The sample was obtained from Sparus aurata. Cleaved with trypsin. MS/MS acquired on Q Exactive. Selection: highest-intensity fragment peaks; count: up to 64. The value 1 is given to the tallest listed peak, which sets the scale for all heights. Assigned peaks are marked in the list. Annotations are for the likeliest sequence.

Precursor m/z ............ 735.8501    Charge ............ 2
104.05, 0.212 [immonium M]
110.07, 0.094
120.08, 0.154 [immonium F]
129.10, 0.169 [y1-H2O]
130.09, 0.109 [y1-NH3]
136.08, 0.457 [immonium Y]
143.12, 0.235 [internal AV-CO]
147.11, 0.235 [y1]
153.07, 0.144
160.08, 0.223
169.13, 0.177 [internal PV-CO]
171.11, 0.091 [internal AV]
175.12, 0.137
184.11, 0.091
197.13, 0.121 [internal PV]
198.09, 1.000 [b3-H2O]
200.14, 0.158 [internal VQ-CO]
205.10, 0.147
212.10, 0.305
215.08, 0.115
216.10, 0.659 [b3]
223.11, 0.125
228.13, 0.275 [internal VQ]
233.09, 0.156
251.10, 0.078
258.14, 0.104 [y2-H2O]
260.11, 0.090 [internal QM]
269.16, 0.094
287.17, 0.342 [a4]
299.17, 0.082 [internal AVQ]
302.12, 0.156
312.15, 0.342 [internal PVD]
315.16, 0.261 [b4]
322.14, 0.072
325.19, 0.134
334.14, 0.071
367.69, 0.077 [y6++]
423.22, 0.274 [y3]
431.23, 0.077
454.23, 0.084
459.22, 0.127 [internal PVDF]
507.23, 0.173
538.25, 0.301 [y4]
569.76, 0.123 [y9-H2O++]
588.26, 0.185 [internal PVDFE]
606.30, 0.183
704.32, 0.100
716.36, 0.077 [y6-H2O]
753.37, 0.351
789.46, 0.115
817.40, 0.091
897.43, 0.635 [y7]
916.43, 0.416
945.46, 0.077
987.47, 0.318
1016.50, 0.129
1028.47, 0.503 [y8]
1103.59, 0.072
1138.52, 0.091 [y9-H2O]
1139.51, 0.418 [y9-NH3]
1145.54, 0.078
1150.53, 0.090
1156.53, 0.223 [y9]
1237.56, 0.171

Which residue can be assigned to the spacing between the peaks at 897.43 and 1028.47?
The observed gap, 131.04, agrees with the residue mass of methionine (M), 131.04.

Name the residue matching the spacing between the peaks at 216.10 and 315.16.
That is a gap of 99.06, so it matches valine (V) (residue mass 99.07).

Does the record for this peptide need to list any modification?
Modifications to report: none.

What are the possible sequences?
#1 GSAVQMYPVDFEK (0.99)